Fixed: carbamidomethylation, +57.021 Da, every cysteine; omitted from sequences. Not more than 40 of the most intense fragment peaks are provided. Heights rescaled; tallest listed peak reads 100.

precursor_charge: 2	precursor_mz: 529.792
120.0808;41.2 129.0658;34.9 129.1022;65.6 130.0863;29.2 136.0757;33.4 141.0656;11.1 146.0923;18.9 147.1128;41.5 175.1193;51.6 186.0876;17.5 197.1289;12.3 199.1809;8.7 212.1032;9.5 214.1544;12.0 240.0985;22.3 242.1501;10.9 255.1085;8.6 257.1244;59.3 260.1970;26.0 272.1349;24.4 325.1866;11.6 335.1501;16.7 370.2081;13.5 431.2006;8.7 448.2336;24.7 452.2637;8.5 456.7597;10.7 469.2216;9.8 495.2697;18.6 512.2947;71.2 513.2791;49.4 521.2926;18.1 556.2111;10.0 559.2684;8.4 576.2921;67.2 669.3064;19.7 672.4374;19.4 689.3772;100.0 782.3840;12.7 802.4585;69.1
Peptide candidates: {"AGQLLQLCR": "99%"}
Mods: only the fixed ones | Formula: C44H79N15O13S | Calculated mass: 1057.5702 Da | Intensity explained: 46% | Source protein: Complement C3 (LOC127354389, A0A8C4HN87) | Species: Dicentrarchus labrax | Observed mass: 1057.569 Da
Peak annotations: 689.3772 y5; 802.4585 y6; 576.2921 y4; 257.1244 b3; 175.1193 y1; 129.0658 b2; 448.2336 y3; 240.0985 b3-NH3; 186.0876 GQ internal; 335.1501 y2; 370.2081 b4; 214.1544 QL-CO internal; 242.1501 QL internal; 559.2684 y4-NH3

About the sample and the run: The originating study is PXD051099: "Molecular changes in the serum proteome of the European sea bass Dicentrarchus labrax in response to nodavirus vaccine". This sample is of Dicentrarchus labrax origin. Conditions of this sample: material: blood serum. Digestion enzyme: trypsin. Analysis was carried out on Orbitrap Exploris 480.